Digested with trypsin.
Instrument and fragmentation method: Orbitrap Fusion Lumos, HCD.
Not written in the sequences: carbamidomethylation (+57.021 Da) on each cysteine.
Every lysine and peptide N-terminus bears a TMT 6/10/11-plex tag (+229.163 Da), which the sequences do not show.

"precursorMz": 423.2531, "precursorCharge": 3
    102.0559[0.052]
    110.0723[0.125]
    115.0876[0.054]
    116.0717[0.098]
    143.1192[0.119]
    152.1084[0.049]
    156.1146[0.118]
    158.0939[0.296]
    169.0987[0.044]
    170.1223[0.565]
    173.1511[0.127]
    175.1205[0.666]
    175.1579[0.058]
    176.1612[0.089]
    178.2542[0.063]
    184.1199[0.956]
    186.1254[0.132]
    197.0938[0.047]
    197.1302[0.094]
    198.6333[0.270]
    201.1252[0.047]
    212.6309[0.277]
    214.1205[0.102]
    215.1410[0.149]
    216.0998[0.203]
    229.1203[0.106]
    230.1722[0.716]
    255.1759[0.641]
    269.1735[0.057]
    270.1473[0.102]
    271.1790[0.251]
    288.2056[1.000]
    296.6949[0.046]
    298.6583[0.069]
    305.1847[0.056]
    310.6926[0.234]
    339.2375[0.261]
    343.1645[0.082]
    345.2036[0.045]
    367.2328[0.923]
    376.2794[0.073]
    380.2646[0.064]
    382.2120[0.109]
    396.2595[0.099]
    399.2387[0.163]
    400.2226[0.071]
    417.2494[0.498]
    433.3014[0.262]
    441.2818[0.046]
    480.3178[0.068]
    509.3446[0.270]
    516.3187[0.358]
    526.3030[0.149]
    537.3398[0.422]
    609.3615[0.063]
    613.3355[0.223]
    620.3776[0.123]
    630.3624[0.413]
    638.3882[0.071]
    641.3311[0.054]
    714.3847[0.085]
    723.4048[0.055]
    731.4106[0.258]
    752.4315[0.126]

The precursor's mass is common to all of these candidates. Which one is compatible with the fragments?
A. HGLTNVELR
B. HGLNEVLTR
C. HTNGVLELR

A; HGLTNVELR. The counts of b and y ions that match are 13 for A, 7 for B and 5 for C.

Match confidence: 99%
Fragment assignments: y1+ at 175.1205, y2+ at 288.2056, y3+ at 417.2494, y4+ at 516.3187, y5+ at 630.3624, y6+ at 731.4106, b1+ at 367.2328, b1++ at 184.1199, b2++ at 212.6309, b3+ at 537.3398, b3++ at 269.1735, b4+ at 638.3882, b5+ at 752.4315, y1-NH3+ at 158.0939, y2-NH3+ at 271.1790, y3-H2O+ at 399.2387, y3-NH3+ at 400.2226, y5-NH3+ at 613.3355, y6-NH3+ at 714.3847, b4-H2O+ at 620.3776, b4-H2O++ at 310.6926, a1+ at 339.2375, a2+ at 396.2595, a3+ at 509.3446, int(NV-CO) at 186.1254, int(LT-H2O) at 197.1302, int(VE-CO) at 201.1252, int(NV) at 214.1205, int(LT) at 215.1410, int(TN) at 216.0998, int(VE) at 229.1203, int(NVE) at 343.1645, immonium E at 102.0559, immonium H at 110.0723, intact tag at 230.1722